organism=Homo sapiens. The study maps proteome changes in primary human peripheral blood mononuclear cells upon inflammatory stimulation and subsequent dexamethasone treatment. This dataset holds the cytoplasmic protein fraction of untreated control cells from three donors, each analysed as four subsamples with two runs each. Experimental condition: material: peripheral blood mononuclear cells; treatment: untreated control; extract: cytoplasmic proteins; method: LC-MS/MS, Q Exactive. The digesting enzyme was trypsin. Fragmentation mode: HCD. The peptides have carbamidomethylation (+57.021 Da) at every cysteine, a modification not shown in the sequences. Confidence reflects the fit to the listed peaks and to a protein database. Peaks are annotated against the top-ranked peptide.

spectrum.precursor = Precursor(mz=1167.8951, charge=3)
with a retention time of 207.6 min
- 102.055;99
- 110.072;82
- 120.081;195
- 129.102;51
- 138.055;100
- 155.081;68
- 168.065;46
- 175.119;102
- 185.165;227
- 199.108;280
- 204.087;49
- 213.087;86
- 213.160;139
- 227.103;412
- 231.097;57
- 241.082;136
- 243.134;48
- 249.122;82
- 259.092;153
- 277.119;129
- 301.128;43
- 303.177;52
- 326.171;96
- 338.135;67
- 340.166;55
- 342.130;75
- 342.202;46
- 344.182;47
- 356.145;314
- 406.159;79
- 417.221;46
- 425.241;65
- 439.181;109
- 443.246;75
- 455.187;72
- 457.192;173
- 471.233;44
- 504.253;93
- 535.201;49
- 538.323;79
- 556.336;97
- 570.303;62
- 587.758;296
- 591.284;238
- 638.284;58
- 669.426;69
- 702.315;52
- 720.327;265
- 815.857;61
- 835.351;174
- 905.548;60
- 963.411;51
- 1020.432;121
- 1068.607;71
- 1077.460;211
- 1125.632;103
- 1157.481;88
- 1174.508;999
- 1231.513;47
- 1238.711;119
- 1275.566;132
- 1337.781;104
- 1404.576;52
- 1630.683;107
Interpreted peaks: 175.12 y1; 303.18 y2; 417.22 y3; 504.25 y4; 591.28 y5; 720.33 y6; 835.35 y7; 963.41 y8; 1020.43 y9; 1077.46 y10; 1174.51 y11; 587.76 y11++; 1275.57 y12; 638.28 y12++; 1630.68 y15; 815.86 y15++; 213.16 b2; 342.20 b3; 443.25 b4; 556.34 b5; 669.43 b6; 905.55 b8; 1068.61 b9; 1125.63 b10; 1238.71 b11; 1337.78 b12; 702.32 y6-H2O; 1157.48 y11-NH3; 425.24 b4-H2O; 538.32 b5-H2O; 185.17 a2; 155.08 internal PG; 199.11 internal TP; 213.09 internal ET-H2O; 227.10 internal EP; 231.10 internal ET; 241.08 internal EE-H2O; 243.13 internal IE; 249.12 internal FE-CO; 259.09 internal EE; 277.12 internal FE; 301.13 internal HY; 326.17 internal IET-H2O; 338.14 internal EEP-H2O; 344.18 internal IET; 356.15 internal EEP; 406.16 internal FEE; 455.19 internal PGGQD; 457.19 internal PEET; 471.23 internal HYGL; 535.20 internal FEEE; 102.06 imm(E); 110.07 imm(H); 120.08 imm(F)
Candidate sequences: {"VIETLIVHYGLVFEEEPEETPGGQDESSNQR": 0.99}
PTMs: none
Monoisotopic mass: 3500.6583 Da
Backbone bonds with an ion: 23 of 30
Protein match: Rho GTPase-activating protein 45 (ARHGAP45, Q92619)
Protein positions: 962-992
Taxon: Homo sapiens
Measured neutral mass: 3500.663 Da
Residues the ladder does not order: V1-I2, V7-H8, F13-E16, P17-E19